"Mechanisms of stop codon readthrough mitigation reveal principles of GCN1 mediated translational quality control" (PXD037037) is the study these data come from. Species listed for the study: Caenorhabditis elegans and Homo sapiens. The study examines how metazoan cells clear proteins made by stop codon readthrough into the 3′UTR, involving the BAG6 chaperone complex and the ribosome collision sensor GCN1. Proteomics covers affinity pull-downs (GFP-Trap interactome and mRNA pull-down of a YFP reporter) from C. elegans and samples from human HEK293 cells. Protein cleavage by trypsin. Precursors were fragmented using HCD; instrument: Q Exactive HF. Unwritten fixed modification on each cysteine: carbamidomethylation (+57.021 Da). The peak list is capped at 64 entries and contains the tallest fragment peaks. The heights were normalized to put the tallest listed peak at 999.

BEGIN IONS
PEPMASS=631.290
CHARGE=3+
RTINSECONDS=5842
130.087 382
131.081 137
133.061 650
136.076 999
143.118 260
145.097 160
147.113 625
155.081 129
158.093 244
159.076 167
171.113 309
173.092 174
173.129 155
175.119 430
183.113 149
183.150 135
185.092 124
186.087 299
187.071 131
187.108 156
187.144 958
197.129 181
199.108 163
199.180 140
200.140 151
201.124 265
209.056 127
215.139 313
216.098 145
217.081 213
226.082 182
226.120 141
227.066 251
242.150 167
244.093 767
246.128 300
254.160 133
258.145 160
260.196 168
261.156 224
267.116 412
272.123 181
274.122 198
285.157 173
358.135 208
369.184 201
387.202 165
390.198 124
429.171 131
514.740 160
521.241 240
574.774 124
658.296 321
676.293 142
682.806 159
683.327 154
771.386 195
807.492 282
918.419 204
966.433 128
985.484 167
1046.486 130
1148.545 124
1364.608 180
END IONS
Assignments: 147.113 = y1; 261.156 = y2; 131.081 = y2^2; 390.198 = y3; 521.241 = y4; 658.296 = y5; 771.386 = y6; 985.484 = y8; 1148.545 = y9; 574.774 = y9^2; 1364.608 = y11; 682.806 = y11^2; 244.093 = b2; 358.135 = b3; 429.171 = b4; 130.087 = y1-17; 226.082 = b2-18; 227.066 = b2-17; 216.098 = a2; 285.157 = NAV internal; 136.076 = Imm-Y
Plausible peptides:
- DQNAVTDYDVLHMENK | 99%
Mods: none; Elemental formula: C79H122N22O30S; Monoisotopic mass: 1890.8418 Da; Species: Caenorhabditis elegans; Precursor neutral mass: 1890.848 Da